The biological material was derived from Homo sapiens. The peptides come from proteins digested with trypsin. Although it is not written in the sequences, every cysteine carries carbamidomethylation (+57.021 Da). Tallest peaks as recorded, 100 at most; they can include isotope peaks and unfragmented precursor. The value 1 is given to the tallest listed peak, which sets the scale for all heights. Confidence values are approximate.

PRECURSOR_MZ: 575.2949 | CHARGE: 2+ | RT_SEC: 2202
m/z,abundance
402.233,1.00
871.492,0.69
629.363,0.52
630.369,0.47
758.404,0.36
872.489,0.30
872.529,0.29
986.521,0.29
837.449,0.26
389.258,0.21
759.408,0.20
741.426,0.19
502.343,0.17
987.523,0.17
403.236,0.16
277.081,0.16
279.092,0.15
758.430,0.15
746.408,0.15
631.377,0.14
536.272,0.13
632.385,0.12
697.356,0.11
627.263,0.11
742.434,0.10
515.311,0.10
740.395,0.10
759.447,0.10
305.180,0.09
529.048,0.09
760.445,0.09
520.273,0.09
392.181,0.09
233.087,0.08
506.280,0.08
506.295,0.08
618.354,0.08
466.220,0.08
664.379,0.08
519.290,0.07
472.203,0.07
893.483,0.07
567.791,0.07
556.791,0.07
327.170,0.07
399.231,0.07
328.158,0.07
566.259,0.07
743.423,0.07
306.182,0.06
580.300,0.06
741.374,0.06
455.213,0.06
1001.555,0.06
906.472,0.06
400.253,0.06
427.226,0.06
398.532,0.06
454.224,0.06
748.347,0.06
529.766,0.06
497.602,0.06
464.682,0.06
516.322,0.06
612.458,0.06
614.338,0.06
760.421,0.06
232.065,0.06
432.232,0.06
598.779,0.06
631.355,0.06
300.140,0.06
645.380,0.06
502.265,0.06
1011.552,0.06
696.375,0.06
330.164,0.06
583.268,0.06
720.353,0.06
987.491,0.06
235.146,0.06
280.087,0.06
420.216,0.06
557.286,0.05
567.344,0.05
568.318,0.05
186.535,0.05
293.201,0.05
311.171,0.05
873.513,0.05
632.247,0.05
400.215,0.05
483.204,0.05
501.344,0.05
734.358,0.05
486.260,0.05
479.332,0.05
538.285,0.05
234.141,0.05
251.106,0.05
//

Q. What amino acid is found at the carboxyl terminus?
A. K (lysine).

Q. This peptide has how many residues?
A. Its length is 10 residues.

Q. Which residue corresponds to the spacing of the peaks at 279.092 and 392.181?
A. The two peaks differ by 113.089; this matches leucine or isoleucine (L/I), residue mass 113.084.

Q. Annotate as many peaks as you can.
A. y2 +SK = 234.141, y3 +A = 305.180, y4 +P = 402.233, y5 +L = 515.311, y6 +N = 629.363, y7 +E = 758.404, y8 +L = 871.492, y9 +D = 986.521, b2 +YD = 279.092, b3 +L = 392.181, b6 +ENL = 748.347, y7-H2O = 740.395, y7-NH3 = 741.374, a2 = 251.106, a6 = 720.353, int ENLP = 454.224, int DLEN = 472.203, y4 13C = 403.236, y7 13C = 759.408, y8 13C = 872.489, y9 13C = 987.523

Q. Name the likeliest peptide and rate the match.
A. YDLENLPASK
ID confidence: very high, 99%